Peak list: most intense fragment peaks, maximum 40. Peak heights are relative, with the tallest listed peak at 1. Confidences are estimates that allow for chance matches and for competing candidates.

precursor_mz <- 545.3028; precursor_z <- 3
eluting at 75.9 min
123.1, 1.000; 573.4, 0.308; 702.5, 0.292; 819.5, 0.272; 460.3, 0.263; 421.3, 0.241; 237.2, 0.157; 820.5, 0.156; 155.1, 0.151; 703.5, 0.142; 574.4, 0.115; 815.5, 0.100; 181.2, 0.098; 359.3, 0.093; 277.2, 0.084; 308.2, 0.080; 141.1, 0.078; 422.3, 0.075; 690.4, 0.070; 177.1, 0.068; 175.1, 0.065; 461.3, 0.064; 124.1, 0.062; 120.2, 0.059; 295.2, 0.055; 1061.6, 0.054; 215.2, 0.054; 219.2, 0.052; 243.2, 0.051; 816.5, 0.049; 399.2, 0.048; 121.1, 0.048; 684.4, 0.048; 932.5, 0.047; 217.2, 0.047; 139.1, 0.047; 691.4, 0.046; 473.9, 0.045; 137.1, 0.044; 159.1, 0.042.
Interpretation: HVAIPDGELEITAIR (confidence 99%)
Matched intensity: 59% | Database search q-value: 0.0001 | Measured neutral mass: 1632.887 Da
Assignments: 573.4 [y5], 702.5 [y6], 819.5 [b8], 460.3 [y4], 421.3 [b4], 237.2 [b2], 820.5 [b8 iso1], 155.1 [b3²⁺], 703.5 [y6 iso1], 574.4 [y5 iso1], 815.5 [y7], 359.3 [y3], 308.2 [b3], 422.3 [b4 iso1], 690.4 [b7], 175.1 [y1], 461.3 [y4 iso1], 1061.6 [b10], 219.2 [b2-H2O], 816.5 [y7 iso1], 684.4 [y6-H2O], 932.5 [b9]

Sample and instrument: The proteins were cleaved with trypsin. Note that the data were acquired on Orbitrap Fusion with HCD fragmentation. Expect fragment mass errors of up to 0.5 m/z.